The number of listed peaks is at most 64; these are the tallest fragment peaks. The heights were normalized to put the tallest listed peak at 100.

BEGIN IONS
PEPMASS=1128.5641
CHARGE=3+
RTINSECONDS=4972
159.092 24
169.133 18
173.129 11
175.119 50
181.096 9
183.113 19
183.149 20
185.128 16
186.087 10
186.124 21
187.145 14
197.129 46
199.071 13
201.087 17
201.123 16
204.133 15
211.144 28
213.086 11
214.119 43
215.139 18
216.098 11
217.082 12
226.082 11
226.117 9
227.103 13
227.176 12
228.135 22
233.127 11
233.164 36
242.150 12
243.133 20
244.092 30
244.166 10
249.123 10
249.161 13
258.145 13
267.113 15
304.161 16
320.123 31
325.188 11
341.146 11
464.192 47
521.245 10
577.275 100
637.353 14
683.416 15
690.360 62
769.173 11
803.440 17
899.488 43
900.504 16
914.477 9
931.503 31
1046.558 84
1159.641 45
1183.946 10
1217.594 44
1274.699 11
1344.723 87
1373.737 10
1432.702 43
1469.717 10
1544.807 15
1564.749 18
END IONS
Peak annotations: 577.28 (y4), 1344.72 (b13), 1046.56 (b10), 690.36 (y5), 175.12 (y1), 464.19 (y3), 197.13 (internal TI-H2O), 1159.64 (b11), 1217.59 (y10), 899.49 (b9), 931.50 (y7), 244.09 (internal DQ), 228.14 (internal IN), 183.11 (internal IS-H2O), 215.14 (internal TI), 803.44 (y6), 201.09 (internal AE), 304.16 (y2), 185.13 (internal LA), 201.12 (internal IS), 1544.81 (b15), 683.42 (b7), 187.15 (internal TI-CO), 637.35 (b12++), 199.07 (internal SE-H2O), 217.08 (internal SE), 227.18 (internal II), 242.15 (internal QI), 216.10 (internal SQ), 173.13 (internal IS-CO), 186.09 (internal NA), 914.48 (y7-NH3)
Peptide matches:
  RGLAATISEFINAAEYIMSQGNDQIILC[+57.0215]ER | secure, 99%
Modified residues: carbamidomethylation on C28
Molecular formula: C145H235N41O48S2
Calculated mass: 3382.6650 Da
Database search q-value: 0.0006
Neutral mass: 3382.670 Da

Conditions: Proteomics-type runs of Bacillus samples. The sample: organism: Bacillus sp. enzyme=trypsin.